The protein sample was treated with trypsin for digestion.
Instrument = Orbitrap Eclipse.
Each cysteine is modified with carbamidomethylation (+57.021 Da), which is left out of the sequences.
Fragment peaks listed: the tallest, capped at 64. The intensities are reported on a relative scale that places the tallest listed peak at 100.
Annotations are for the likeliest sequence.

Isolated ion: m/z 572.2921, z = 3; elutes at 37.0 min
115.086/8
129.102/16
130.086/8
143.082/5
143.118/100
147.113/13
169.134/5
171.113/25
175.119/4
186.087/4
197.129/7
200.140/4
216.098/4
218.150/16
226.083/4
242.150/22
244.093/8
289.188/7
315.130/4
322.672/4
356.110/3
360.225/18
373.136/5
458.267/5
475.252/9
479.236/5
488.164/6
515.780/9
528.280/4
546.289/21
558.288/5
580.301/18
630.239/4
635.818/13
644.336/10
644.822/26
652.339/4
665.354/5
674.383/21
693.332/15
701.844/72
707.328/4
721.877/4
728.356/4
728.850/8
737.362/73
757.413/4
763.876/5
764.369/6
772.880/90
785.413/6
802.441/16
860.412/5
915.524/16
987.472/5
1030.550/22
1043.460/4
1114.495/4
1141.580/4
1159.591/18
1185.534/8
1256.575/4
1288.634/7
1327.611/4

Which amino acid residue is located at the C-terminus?
Lysine (K).

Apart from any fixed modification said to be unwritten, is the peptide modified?
No, nothing to report.

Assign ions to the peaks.
internal AA-CO 115.086
y1-H2O 129.102
y1-NH3 130.086
internal AA 143.082
a2 143.118
y1 147.113
b2 171.113
internal AN 186.087
y2-H2O 200.140
internal NE-CO 216.098
y2 218.150
internal NE-H2O 226.083
b3 242.150
internal NE 244.093
y3 289.188
internal ANE 315.130
y4 360.225
internal NEE 373.136
y9²⁺ 458.267
y5 475.252
internal NEED 488.164
y10²⁺ 515.780
y6-H2O 528.280
y6 546.289
y11²⁺ 580.301
y12-H2O²⁺ 635.818
y12²⁺ 644.822
y7 674.383
y13-NH3²⁺ 693.332
y13²⁺ 701.844
y14-H2O²⁺ 728.356
y14-NH3²⁺ 728.850
y14²⁺ 737.362
y15-H2O²⁺ 763.876
y15-NH3²⁺ 764.369
y15²⁺ 772.880
y8-NH3 785.413
y8 802.441
y9 915.524
y10 1030.550
y11-H2O 1141.580
y11 1159.591
y12 1288.634

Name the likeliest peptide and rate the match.
GLAANEEDLQKADAAAK
Reliability: confident, 99%
Next best: none in contention

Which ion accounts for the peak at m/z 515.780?
The ion observed at m/z 515.780 is y10²⁺. It represents the last 10 residues (DLQKADAAAK), charge 2+.

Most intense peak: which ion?
The ion observed at m/z 143.118 is a2. It represents the first 2 residues (GL), charge 1+, minus CO.

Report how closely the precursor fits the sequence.
By calculation the m/z is 572.2917, which means an error of +0.7 ppm.

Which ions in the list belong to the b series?
b2 and b3.